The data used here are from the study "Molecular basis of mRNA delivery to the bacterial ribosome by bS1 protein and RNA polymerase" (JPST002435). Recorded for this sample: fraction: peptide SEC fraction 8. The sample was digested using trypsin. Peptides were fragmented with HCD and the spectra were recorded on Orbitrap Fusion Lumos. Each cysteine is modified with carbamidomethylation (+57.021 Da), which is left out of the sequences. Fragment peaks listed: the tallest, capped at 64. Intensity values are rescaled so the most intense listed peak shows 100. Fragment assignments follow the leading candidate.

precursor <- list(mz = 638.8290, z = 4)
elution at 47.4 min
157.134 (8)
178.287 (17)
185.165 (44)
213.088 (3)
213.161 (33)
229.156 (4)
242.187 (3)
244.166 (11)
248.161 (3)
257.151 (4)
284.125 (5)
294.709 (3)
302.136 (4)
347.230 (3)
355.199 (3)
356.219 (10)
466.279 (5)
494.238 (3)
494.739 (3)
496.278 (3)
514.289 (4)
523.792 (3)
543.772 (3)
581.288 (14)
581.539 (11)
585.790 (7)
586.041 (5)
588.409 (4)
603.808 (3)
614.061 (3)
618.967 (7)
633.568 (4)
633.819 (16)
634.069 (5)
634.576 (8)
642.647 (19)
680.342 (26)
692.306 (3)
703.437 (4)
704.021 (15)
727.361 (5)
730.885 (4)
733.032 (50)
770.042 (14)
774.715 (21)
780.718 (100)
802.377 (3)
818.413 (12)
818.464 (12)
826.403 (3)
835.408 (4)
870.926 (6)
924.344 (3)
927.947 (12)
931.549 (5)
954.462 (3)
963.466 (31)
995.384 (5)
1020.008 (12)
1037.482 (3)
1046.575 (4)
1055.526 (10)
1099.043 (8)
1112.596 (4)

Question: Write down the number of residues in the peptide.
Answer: 24 amino acid residues.

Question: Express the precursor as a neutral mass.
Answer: Neutral mass = 4 × (m/z − 1.00728) = 2551.287 Da.

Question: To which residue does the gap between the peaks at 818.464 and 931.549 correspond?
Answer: It works out to 113.085, which fits leucine or isoleucine (L/I) (residue mass 113.084).

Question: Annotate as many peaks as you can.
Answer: 248.161 -> y2, 347.230 -> y3, 588.409 -> y5, 294.709 -> y5^2, 703.437 -> y6, 818.464 -> y7, 931.549 -> y8, 466.279 -> y8^2, 1046.575 -> y9, 523.792 -> y9^2, 835.408 -> y15^2, 870.926 -> y16^2, 927.947 -> y17^2, 618.967 -> y17^3, 963.466 -> y18^2, 642.647 -> y18^3, 1020.008 -> y19^2, 680.342 -> y19^3, 1055.526 -> y20^2, 704.021 -> y20^3, 1099.043 -> y21^2, 733.032 -> y21^3, 780.718 -> y22^3, 585.790 -> y22^4, 818.413 -> y23^3, 614.061 -> y23^4, 213.161 -> b2, 356.219 -> b3, 514.289 -> b5, 826.403 -> y15-H2O^2, 954.462 -> y18-H2O^2, 496.278 -> b5-H2O, 802.377 -> b16-H2O^2, 185.165 -> a2, 634.576 -> precursor-NH3^4, 229.156 -> internal-LE(+14.02)-CO, 242.187 -> internal-LK, 257.151 -> internal-LE(+14.02), 284.125 -> internal-E(+14.02)SA-H2O, 302.136 -> internal-E(+14.02)SA, 586.041 -> y22^4 iso1

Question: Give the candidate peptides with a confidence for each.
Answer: VLE(+14.02)SAIANAEHNDGADIDDLKVTK
Confidence in the match: 0.90